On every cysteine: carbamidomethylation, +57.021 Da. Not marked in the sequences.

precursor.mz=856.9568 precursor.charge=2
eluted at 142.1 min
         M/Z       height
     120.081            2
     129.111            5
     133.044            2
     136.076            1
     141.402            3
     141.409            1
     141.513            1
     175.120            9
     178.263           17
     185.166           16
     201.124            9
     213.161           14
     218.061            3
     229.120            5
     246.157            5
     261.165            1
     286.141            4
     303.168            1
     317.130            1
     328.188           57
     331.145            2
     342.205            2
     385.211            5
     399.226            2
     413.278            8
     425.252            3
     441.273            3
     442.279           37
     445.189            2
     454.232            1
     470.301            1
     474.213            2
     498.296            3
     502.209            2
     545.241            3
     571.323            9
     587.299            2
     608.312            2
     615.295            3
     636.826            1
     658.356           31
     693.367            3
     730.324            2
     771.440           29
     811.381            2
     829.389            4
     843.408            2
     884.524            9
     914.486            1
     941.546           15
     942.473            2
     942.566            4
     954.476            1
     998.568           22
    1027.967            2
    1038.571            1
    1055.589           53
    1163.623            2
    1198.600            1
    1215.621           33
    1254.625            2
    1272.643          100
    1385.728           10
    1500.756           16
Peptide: VLDIGCGGGLLSEPVAR 99%
Modifications: only the fixed ones
Error: +3.7 ppm
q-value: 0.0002
Species: Rhizobium etli
Order not shown by the fragments: V1-L2, P14-V15
Annotation:
- y1, 175.12
- y2, 246.16
- y4, 442.28
- y5, 571.32
- y6, 658.36
- y7, 771.44
- y8, 884.52
- y9, 941.55
- y10, 998.57
- y11, 1055.59
- y12, 1215.62
- y12^2, 608.31
- y13, 1272.64
- y13^2, 636.83
- y14, 1385.73
- y14^2, 693.37
- y15, 1500.76
- b2, 213.16
- b3, 328.19
- b4, 441.27
- b5, 498.30
- b9, 829.39
- b10, 942.47
- y4-17, 425.25
- y11-17, 1038.57
- y12-17, 1198.60
- y13-18, 1254.63
- b9-18, 811.38
- a2, 185.17
- a4, 413.28
- a5, 470.30
- a10, 914.49
- int LS, 201.12
- int GC, 218.06
- int LD, 229.12
- int DIG, 286.14
- int IGC, 331.15
- int LDI, 342.21
- int LDIG, 399.23
- imm. C(cam), 133.04

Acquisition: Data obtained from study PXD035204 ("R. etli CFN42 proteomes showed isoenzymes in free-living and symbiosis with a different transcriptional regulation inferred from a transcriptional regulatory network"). Taxonomy: Rhizobium etli CFN 42. Protease used: trypsin. How were the spectra acquired? On LTQ, using HCD.